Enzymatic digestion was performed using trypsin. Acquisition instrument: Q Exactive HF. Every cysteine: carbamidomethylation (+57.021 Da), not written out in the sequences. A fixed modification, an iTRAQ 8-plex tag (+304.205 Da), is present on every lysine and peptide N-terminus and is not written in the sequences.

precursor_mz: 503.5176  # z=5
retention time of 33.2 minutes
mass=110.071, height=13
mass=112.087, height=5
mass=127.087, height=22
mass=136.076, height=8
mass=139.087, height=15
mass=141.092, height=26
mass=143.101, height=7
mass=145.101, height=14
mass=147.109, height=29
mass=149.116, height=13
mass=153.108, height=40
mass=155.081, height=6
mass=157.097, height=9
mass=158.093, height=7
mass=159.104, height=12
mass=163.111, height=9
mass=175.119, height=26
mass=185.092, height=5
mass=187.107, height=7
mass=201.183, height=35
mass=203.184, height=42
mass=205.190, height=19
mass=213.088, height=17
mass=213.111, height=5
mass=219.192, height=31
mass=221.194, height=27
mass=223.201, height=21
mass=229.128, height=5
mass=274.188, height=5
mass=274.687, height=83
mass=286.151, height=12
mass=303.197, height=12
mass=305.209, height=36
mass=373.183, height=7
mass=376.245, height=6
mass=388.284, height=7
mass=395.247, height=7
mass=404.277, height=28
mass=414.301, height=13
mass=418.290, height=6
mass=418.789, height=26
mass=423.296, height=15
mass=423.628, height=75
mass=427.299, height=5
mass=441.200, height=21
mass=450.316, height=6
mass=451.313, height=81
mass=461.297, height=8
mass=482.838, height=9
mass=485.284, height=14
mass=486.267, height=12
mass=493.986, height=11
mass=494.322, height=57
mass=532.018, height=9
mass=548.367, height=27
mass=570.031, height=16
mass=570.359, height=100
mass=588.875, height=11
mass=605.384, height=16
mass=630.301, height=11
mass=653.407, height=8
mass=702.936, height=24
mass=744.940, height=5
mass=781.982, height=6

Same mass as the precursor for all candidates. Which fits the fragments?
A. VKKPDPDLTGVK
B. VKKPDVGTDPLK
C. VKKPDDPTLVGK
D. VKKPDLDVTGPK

Answer: D, VKKPDLDVTGPK. Match counts for b and y ions: 5 for A, 5 for B, 5 for C and 11 for D.

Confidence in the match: 0.99
Peaks accounted for: y1 (451.313); y2 (548.367); y2(2+) (274.687); y3 (605.384); y3(2+) (303.197); b1 (404.277); b2(2+) (418.789); b3(3+) (423.628); b5(3+) (494.322); b6(3+) (532.018); b7(3+) (570.359); internal GP-CO (127.087); internal GP (155.081); tag ion (305.209)